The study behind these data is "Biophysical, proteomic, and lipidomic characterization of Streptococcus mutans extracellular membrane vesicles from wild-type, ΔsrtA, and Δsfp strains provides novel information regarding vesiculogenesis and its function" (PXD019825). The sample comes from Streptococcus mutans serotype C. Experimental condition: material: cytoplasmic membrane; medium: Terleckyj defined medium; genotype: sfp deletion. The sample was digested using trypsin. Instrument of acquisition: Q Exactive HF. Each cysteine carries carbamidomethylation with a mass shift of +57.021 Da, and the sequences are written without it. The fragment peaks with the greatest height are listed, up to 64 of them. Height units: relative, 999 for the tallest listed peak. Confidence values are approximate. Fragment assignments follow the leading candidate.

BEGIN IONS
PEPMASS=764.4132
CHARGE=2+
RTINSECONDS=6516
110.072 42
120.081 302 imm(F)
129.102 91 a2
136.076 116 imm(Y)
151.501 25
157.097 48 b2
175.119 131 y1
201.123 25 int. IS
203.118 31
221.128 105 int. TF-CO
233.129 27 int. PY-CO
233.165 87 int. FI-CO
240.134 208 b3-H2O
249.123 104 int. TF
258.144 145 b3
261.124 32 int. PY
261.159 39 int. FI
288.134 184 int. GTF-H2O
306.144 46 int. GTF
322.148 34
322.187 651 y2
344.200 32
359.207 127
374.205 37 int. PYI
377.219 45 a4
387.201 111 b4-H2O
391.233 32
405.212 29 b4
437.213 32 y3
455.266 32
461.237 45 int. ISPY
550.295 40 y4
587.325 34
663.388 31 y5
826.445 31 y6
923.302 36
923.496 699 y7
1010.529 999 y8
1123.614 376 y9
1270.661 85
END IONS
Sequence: VGTFISPYIIDFR, probability 99%
Modifications: none; Chemical formula: C74H110N16O19; Theoretical neutral mass: 1526.8133 Da; Mass error: -1.0 ppm; Matched intensity: 90%; Bonds covered: 11 of 12; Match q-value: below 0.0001; Protein match: tetrahydrofolate synthase (IGS65_003380, A0AAX1K4V4); Protein positions: 68-80; Residues the ladder does not order: V1-G2